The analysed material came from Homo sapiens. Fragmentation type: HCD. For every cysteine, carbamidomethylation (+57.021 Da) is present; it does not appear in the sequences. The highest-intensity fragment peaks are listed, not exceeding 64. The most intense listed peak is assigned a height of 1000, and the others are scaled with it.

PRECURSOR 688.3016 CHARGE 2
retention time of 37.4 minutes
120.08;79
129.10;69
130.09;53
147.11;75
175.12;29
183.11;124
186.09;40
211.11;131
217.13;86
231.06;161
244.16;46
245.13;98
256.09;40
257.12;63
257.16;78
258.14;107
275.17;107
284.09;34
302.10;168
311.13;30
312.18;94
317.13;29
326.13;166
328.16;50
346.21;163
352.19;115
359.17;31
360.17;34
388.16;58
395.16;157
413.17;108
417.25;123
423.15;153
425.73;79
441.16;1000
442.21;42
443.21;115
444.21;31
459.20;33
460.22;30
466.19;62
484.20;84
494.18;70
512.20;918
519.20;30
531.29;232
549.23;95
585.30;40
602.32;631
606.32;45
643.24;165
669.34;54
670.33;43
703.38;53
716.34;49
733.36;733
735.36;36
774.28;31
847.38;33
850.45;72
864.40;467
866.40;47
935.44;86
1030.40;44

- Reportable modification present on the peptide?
  Yes. What should be reported: cyclisation to pyroglutamate on the N-terminus.

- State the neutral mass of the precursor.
  1374.589 Da, found by subtracting 1.00728 from the m/z and multiplying the difference by 2.

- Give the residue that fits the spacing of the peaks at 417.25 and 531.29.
  Here the gap is 114.04, a match for asparagine (N) with its residue mass of 114.04.

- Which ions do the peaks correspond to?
  y1 +K at 147.11 | y2 +Q at 275.17 | y3 +A at 346.21 | y4 +A at 417.25 | y5 +N at 531.29 | y6 +A at 602.32 | y7 +M at 733.36 | y8 +M at 864.40 | y9 +A at 935.44 | b2 +[Gln->pyro-Glu]-QV at 211.11 | b3 +D at 326.13 | b4 +D at 441.16 | b5 +A at 512.20 | b6 +M at 643.24 | b7 +M at 774.28 | b10 +ANA at 1030.40 | y1-H2O at 129.10 | y1-NH3 at 130.09 | y2-H2O at 257.16 | y2-NH3 at 258.14 | y6-NH3 at 585.30 | y7-NH3 at 716.34 | y8-NH3 at 847.38 | b4-H2O at 423.15 | b5-H2O at 494.18 | a2 at 183.11 | a4 at 413.17 | a5 at 484.20 | internal AN at 186.09 | internal DD at 231.06 | internal ANA at 257.12 | internal DDA at 302.10 | internal MAN at 317.13 | internal ANAA at 328.16 | internal MANA at 388.16

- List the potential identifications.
  [Gln->pyro-Glu]-QVDDAMMANAAQK
Match confidence: 0.99

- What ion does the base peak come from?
  m/z 441.16 is assigned as b4, that is, the first 4 residues (QVDD), charge 1+.